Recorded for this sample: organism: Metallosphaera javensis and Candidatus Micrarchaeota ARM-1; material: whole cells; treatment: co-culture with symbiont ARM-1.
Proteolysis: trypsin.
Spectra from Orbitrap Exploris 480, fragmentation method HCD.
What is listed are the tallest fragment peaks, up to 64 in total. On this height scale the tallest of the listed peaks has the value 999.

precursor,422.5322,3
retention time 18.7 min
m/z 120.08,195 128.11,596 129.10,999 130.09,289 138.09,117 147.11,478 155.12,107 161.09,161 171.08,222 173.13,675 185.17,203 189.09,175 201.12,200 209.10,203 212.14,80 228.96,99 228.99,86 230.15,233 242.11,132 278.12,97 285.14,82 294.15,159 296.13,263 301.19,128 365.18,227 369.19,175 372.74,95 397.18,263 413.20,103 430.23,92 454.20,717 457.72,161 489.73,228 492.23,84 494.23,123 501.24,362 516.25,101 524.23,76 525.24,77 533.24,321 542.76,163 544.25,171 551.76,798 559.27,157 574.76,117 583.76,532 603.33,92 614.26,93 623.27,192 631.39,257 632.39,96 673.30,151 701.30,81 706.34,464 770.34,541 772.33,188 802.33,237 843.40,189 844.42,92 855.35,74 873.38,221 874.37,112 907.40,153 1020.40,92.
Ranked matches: {"VTSAHFEEAM[Oxidation]K": "almost certain"}
Formula: C54H84N14O19S | Calculated mass: 1264.5758 Da | Error: -0.8 ppm | Intensity explained: 63% | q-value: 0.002 | Neutral mass: 1264.575 Da | Specificity: one end was not made by the enzyme | Stretches of unproven order: none
Peak identities: 147.11 y1, 294.15 y2, 365.18 y3, 494.23 y4, 623.27 y5, 770.34 y6, 907.40 y7, 454.20 y7²⁺, 489.73 y8²⁺, 533.24 y9²⁺, 583.76 y10²⁺, 201.12 b2, 129.10 y1-H2O, 130.09 y1-NH3, 230.15 y2-CH4SO, 301.19 y3-CH4SO, 430.23 y4-CH4SO, 559.27 y5-CH4SO, 706.34 y6-CH4SO, 843.40 y7-CH4SO, 457.72 y8-CH4SO²⁺, 524.23 y9-H2O²⁺, 551.76 y10-CH4SO²⁺, 574.76 y10-H2O²⁺, 173.13 a2, 278.12 internal-SAH-H2O, 296.13 internal-SAH, 397.18 internal-TSAH, 120.08 imm(F)